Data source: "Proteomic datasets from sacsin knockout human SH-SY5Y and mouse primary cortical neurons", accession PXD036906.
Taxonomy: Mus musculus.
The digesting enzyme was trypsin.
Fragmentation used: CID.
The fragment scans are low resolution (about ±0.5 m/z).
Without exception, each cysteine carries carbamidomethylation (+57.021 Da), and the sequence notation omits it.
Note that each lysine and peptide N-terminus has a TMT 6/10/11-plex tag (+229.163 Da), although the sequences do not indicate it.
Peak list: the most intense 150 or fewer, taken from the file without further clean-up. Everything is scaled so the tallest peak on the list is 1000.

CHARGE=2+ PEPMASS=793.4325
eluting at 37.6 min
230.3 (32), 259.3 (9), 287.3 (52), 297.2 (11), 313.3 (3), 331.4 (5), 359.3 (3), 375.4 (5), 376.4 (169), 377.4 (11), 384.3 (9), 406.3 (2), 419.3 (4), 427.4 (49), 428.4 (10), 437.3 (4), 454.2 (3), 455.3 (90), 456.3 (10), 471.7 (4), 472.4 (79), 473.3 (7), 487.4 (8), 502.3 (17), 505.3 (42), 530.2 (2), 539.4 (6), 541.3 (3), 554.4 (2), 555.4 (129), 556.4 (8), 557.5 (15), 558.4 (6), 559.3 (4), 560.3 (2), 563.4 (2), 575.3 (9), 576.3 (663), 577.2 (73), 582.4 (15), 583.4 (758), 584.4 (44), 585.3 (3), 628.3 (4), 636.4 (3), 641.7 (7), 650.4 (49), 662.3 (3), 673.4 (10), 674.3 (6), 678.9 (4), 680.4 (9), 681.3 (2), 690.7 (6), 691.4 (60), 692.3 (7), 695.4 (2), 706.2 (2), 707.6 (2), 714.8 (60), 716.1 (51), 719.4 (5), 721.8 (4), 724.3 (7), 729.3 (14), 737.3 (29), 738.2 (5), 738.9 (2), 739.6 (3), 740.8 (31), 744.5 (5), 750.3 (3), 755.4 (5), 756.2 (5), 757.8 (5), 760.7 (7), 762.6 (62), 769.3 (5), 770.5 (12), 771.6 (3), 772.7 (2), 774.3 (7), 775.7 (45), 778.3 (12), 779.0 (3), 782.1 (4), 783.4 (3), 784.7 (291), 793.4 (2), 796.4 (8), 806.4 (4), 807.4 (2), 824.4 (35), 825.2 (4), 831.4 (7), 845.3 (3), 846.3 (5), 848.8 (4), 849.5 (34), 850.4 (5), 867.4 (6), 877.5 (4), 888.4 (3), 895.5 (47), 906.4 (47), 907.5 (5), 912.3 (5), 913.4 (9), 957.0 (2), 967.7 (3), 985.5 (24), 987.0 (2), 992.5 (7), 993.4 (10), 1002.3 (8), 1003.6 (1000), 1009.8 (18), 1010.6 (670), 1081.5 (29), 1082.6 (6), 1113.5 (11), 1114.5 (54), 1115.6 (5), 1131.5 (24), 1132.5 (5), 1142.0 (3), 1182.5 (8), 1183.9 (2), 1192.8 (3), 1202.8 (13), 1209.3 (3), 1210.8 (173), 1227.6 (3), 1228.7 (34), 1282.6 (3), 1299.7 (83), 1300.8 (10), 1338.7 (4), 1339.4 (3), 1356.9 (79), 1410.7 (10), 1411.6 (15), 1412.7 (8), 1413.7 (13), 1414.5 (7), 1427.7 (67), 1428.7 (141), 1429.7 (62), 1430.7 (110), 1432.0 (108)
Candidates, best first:
- GPAQPGSADAEK: 0.99
Elemental formula: C62[13C]8H114N16[15N]2O23; Error: -0.6 ppm; Explained intensity: 76%; Backbone bonds with an ion: 10 of 11; Measured neutral mass: 1584.850 Da; Order not fixed by the main ion series: P2-A3
Fragment matches: 287.3 b1, 376.4 y1, 377.4 y1 isotope, 427.4 a3, 455.3 b3, 456.3 b3 isotope, 505.3 y2, 555.4 a4, 576.3 y3, 577.2 y3 isotope, 583.4 b4, 584.4 b4 isotope, 650.4 y11++, 691.4 y4, 692.3 y4 isotope, 737.3 b6, 738.2 b6 isotope, 762.6 y5, 784.7 p-H2O++, 824.4 b7, 825.2 b7 isotope, 849.5 y6, 850.4 y6 isotope, 895.5 b8, 906.4 y7, 907.5 y7 isotope, 985.5 y8-H2O, 1003.6 y8, 1010.6 b9, 1081.5 b10, 1082.6 b10 isotope, 1131.5 y9, 1132.5 y9 isotope, 1210.8 b11, 1299.7 y11, 1300.8 y11 isotope